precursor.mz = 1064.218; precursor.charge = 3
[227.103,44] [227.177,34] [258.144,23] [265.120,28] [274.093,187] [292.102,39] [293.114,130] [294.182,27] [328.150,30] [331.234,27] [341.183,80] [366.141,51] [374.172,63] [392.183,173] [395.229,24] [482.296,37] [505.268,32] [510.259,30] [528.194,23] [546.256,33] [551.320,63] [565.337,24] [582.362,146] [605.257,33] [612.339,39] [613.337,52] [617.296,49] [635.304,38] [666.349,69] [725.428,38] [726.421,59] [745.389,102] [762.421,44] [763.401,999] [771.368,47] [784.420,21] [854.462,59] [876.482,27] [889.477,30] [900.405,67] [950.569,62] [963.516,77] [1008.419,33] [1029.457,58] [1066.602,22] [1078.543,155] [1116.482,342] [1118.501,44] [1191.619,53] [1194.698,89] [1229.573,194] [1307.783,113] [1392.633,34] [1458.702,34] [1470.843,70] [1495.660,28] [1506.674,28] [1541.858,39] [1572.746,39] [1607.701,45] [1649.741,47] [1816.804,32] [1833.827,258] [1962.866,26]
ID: KLPSGVPASLLMLYADNNDIDSIPN(+0.98)GYLAK, probability 90%
Calculated monoisotopic mass: 3189.6268 Da | Share of listed intensity explained: 46% | Bonds covered: 14 of 29 | Protein: Lumican (lum, Q6IQQ7) | Residues: 204-233 | Neutral mass: 3189.632 Da
Fragment annotation:
[227.103,44][?] [227.177,34][internal-LL] [258.144,23][?] [265.120,28][?] [274.093,187][?] [292.102,39][?] [293.114,130][?] [294.182,27][?] [328.150,30][?] [331.234,27][y3] [341.183,80][internal-PSGV] [366.141,51][?] [374.172,63][?] [392.183,173][?] [395.229,24][?] [482.296,37][internal-PASLL] [505.268,32][?] [510.259,30][?] [528.194,23][?] [546.256,33][internal-PN(+0.98)GYL] [551.320,63][y5] [565.337,24][b6-NH3] [582.362,146][b6] [605.257,33][?] [612.339,39][?] [613.337,52][internal-PASLLM] [617.296,49][internal-PN(+0.98)GYLA] [635.304,38][?] [666.349,69][y6] [725.428,38][?] [726.421,59][?] [745.389,102][?] [762.421,44][?] [763.401,999][y7] [771.368,47][?] [784.420,21][?] [854.462,59][?] [876.482,27][y8] [889.477,30][?] [900.405,67][?] [950.569,62][b10] [963.516,77][y9] [1008.419,33][?] [1029.457,58][?] [1066.602,22][?] [1078.543,155][y10] [1116.482,342][?] [1118.501,44][?] [1191.619,53][y11] [1194.698,89][b12] [1229.573,194][?] [1307.783,113][b13] [1392.633,34][?] [1458.702,34][?] [1470.843,70][b14] [1495.660,28][?] [1506.674,28][?] [1541.858,39][b15] [1572.746,39][?] [1607.701,45][?] [1649.741,47][?] [1816.804,32][?] [1833.827,258][?] [1962.866,26][?]

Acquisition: The sample analysed here came from Danio rerio. Sample conditions: material: regenerating mandible tissue. Protein digestion was performed with trypsin. Data acquired on Q Exactive HF. Charge deconvolution was applied to those fragments whose charge was readable.